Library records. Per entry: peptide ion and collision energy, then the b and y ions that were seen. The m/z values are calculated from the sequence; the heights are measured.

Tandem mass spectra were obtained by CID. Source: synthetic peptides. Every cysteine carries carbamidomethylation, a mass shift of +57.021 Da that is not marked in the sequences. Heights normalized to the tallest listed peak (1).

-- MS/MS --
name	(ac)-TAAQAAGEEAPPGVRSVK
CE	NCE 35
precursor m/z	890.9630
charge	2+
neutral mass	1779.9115
M/Z, Relative intensity, assignment
286.140, 0.080, b3
333.213, 0.010, y3
414.198, 0.100, b4
485.235, 0.420, b5
489.314, 0.050, y4
556.273, 0.210, b6
588.383, 0.020, y5
613.294, 0.120, b7
645.404, 0.030, y6
648.849, 0.050, y13++
684.367, 0.050, y14++
724.860, 0.020, b15++
742.457, 0.180, y7
748.397, 0.040, y15++
783.915, 0.070, y16++
817.910, 0.010, b17++
819.434, 0.070, y17++
839.510, 1.000, y8
871.379, 0.030, b9
910.547, 0.300, y9
942.416, 0.020, b10
1039.589, 0.160, y10
1168.632, 0.070, y11
1225.654, 0.270, y12
1296.691, 0.170, y13
1367.728, 0.090, y14
1448.713, 0.010, b15
1495.786, 0.040, y15
1535.745, 0.010, b16
1634.813, 0.030, b17

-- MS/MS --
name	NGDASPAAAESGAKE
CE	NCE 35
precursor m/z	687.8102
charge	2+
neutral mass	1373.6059
M/Z, Relative intensity, assignment
276.155, 0.070, y2
287.099, 0.070, b3
347.193, 0.010, y3
358.136, 0.110, b4
404.214, 0.040, y4
445.168, 0.210, b5
465.730, 0.040, y10++
491.246, 0.170, y5
509.246, 0.020, y11++
542.221, 0.010, b6
544.765, 0.030, y12++
602.278, 0.030, y13++
613.258, 0.050, b7
614.284, 0.170, b14++
620.289, 0.120, y6
630.789, 0.040, y14++
755.332, 0.060, b9
762.363, 0.090, y8
833.400, 0.040, y9
884.374, 0.090, b10
930.453, 1.000, y10
971.406, 0.040, b11
1017.485, 0.330, y11
1028.428, 0.020, b12
1088.522, 0.150, y12
1099.465, 0.150, b13
1203.549, 0.020, y13
1227.560, 0.010, b14

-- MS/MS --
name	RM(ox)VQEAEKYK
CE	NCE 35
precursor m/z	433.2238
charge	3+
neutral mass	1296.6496
M/Z, Relative intensity, assignment
147.113, 0.278, y1
219.639, 0.111, y3++
266.139, 0.167, b4++
284.160, 0.056, y4++
304.144, 0.278, b2
310.176, 0.222, y2
319.679, 0.611, y5++
330.660, 0.222, b5++
366.179, 0.167, b6++
384.200, 0.278, y6++
403.212, 0.778, b3
438.271, 0.111, y3
448.230, 0.278, y7++
494.748, 1.000, b8++
497.764, 0.389, y8++
531.271, 0.500, b4
567.314, 0.722, y4
571.282, 0.111, y9++
576.279, 0.500, b9++
638.351, 0.500, y5
660.313, 0.444, b5
731.350, 0.111, b6
767.393, 0.389, y6
860.393, 0.111, b7

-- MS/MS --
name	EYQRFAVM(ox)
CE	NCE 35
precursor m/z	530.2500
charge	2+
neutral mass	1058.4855
M/Z, Relative intensity, assignment
166.053, 0.902, y1
265.122, 1.000, y2
293.113, 0.059, b2
336.159, 0.157, y3
384.197, 0.039, y6++
398.193, 0.020, b6++
421.172, 0.039, b3
447.727, 0.137, b7++
465.729, 0.039, y7++
483.227, 0.177, y4
577.273, 0.098, b4
639.328, 0.274, y5
724.341, 0.078, b5
767.387, 0.235, y6
795.378, 0.471, b6
894.447, 0.843, b7

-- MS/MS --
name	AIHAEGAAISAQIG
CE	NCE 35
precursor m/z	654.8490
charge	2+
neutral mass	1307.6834
M/Z, Relative intensity, assignment
317.182, 0.030, y3
461.243, 0.030, b10++
475.251, 0.080, y5
496.762, 0.050, b11++
522.267, 0.020, b5
560.791, 0.860, b12++
588.335, 0.030, y6
617.333, 1.000, b13++
721.363, 0.080, b8
834.447, 0.330, b9
921.479, 0.070, b10
992.516, 0.030, b11
1120.575, 0.240, b12

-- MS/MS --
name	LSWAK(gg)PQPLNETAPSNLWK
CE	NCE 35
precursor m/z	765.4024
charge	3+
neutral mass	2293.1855
M/Z, Relative intensity, assignment
333.192, 0.050, y2
372.706, 0.050, y6++
387.203, 0.030, b3
408.224, 0.030, y7++
446.276, 0.020, y3
458.240, 0.070, b4
463.248, 0.020, b7++
511.775, 0.020, b8++
523.269, 0.010, y9++
560.319, 0.010, y4
568.317, 0.030, b9++
580.291, 0.040, y10++
625.338, 0.030, b10++
636.833, 0.020, y11++
647.351, 0.020, y5
685.359, 0.440, y12++
689.859, 0.130, b11++
700.378, 0.730, b5
740.383, 0.160, b12++
744.404, 0.700, y6
749.388, 0.060, y13++
775.902, 0.060, b13++
797.915, 1.000, y14++
815.441, 0.200, y7
824.428, 0.020, b14++
867.944, 0.030, b15++
916.489, 0.240, y8
918.984, 0.220, y15++
924.966, 0.010, b16++
925.489, 0.200, b7
954.502, 0.110, y16++
981.508, 0.050, b17++
1022.542, 0.020, b8
1045.531, 0.110, y9
1047.542, 0.130, y17++
1074.547, 0.050, b18++
1091.058, 0.060, y18++
1135.626, 0.030, b9
1159.574, 0.140, y10
1272.658, 0.010, y11
1369.711, 0.040, y12

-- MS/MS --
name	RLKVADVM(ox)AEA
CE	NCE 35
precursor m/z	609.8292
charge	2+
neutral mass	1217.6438
M/Z, Relative intensity, assignment
219.098, 0.040, y2
270.192, 0.060, b2
290.135, 0.020, y3
391.748, 0.050, b7++
398.287, 0.070, b3
437.170, 0.060, y4
465.266, 0.120, b8++
475.237, 0.050, y9++
497.356, 0.160, b4
500.784, 0.230, b9++
531.779, 0.020, y10++
536.238, 0.150, y5
565.305, 1.000, b10++
568.393, 0.220, b5
651.265, 0.020, y6
683.420, 0.300, b6
722.303, 0.030, y7
782.488, 0.230, b7
821.371, 0.020, y8
929.524, 0.130, b8
949.466, 0.020, y9
1000.561, 0.060, b9
1062.550, 0.010, y10

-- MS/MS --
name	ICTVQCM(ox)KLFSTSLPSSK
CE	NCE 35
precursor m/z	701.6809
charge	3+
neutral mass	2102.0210
M/Z, Relative intensity, assignment
274.122, 0.050, b2
375.170, 0.030, b3
418.230, 0.110, y4
474.238, 0.020, b4
477.251, 0.010, y9++
519.232, 0.040, b8++
531.314, 0.050, y5
575.775, 0.100, b9++
597.840, 0.050, y11++
602.297, 0.050, b5
618.346, 0.110, y6
649.309, 0.170, b10++
671.358, 0.110, y12++
692.825, 0.410, b11++
719.393, 0.120, y7
743.349, 0.030, b12++
751.373, 0.100, y13++
762.327, 0.070, b6
786.865, 0.040, b13++
806.425, 0.370, y8
815.402, 0.190, y14++
843.407, 0.060, b14++
864.937, 0.200, y15++
891.933, 0.030, b15++
909.363, 0.030, b7
915.460, 1.000, y16++
935.449, 0.030, b16++
953.494, 0.260, y9
978.965, 0.030, b17++
995.476, 0.200, y17++
1037.458, 0.020, b8
1066.578, 0.020, y10
1150.542, 0.010, b9

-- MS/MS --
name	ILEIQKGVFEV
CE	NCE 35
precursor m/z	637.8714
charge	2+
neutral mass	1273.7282
M/Z, Relative intensity, assignment
227.175, 0.170, b2
247.129, 0.090, y2
356.218, 0.200, b3
391.742, 0.010, b7++
394.197, 0.240, y3
441.276, 0.060, b8++
469.302, 0.130, b4
493.266, 0.020, y4
514.811, 0.110, b9++
524.787, 0.070, y9++
550.287, 0.080, y5
579.332, 1.000, b10++
581.329, 0.060, y10++
597.361, 0.150, b5
678.382, 0.130, y6
725.456, 0.100, b6
782.477, 0.020, b7
806.441, 0.180, y7
881.545, 0.500, b8
919.525, 0.170, y8
1028.614, 0.460, b9
1048.567, 0.330, y9
1157.656, 0.070, b10
1161.651, 0.020, y10

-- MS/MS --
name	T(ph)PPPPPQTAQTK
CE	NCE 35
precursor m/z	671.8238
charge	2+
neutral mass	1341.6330
M/Z, Relative intensity, assignment
248.160, 0.010, y2
279.074, 0.060, b2
376.219, 0.020, y3
435.738, 0.050, y8++
447.256, 0.020, y4
532.790, 1.000, y10++
548.304, 0.040, y5
581.317, 0.100, y11++
773.415, 0.010, y7
795.344, 0.020, b7
870.468, 0.030, y8
967.521, 0.630, y9
1064.573, 0.100, y10
1095.487, 0.020, b10

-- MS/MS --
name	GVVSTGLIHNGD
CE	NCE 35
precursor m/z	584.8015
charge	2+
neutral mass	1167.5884
M/Z, Relative intensity, assignment
191.066, 0.030, y2
256.166, 0.200, b3
305.109, 0.080, y3
343.198, 0.120, b4
363.182, 0.020, y7++
413.706, 0.040, y8++
432.751, 0.020, b9++
442.168, 0.510, y4
444.245, 0.150, b5
457.222, 0.150, y9++
489.772, 0.050, b10++
501.267, 0.170, b6
506.757, 1.000, y10++
518.283, 0.680, b11++
555.252, 0.620, y5
556.291, 0.410, y11++
614.351, 0.190, b7
668.336, 0.360, y6
725.358, 0.820, y7
727.435, 0.390, b8
826.405, 0.380, y8
864.494, 0.220, b9
913.437, 0.680, y9
978.537, 0.070, b10
1012.506, 0.200, y10
1035.558, 0.020, b11

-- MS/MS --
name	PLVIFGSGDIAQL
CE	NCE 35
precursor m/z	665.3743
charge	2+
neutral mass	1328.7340
M/Z, Relative intensity, assignment
211.144, 0.157, b2
260.160, 0.186, y2
310.213, 0.643, b3
331.198, 0.186, y3
423.297, 1.000, b4
444.282, 0.100, y4
559.309, 0.071, y5
570.365, 0.685, b5
616.330, 0.500, y6
627.386, 0.314, b6
703.362, 0.114, y7
714.419, 0.500, b7
760.384, 0.443, y8
771.440, 0.071, b8
886.467, 0.257, b9
907.452, 0.928, y9
999.551, 0.971, b10
1020.536, 0.714, y10
1070.588, 0.671, b11
1119.604, 0.029, y11
1198.647, 0.286, b12

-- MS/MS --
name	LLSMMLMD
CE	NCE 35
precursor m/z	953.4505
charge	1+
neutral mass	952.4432
M/Z, Relative intensity, assignment
445.248, 0.180, b4
509.210, 0.050, y4
576.288, 0.340, b5
640.250, 0.050, y5
689.372, 1.000, b6
727.282, 0.130, y6
820.413, 0.520, b7
840.366, 0.020, y7

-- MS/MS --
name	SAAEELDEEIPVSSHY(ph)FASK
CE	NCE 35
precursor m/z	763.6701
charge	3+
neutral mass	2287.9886
M/Z, Relative intensity, assignment
230.114, 0.020, b3
359.156, 0.070, b4
452.250, 0.020, y4
460.189, 0.020, y7++
488.199, 0.080, b5
503.705, 0.040, y8++
553.239, 0.020, y9++
601.283, 0.450, b6
658.308, 0.160, y11++
695.280, 0.030, y5
716.310, 0.080, b7
722.829, 0.110, y12++
787.350, 0.170, y13++
832.339, 0.010, y6
845.352, 1.000, b8
901.406, 0.960, y15++
919.371, 0.020, y7
965.927, 0.820, y16++
974.395, 0.050, b9
1006.403, 0.040, y8
1028.433, 0.030, b18++
1030.448, 0.550, y17++
1065.967, 0.900, y18++
1071.949, 0.030, b19++
1087.479, 0.080, b10
1184.532, 0.010, b11
1202.524, 0.090, y10
1283.600, 0.010, b12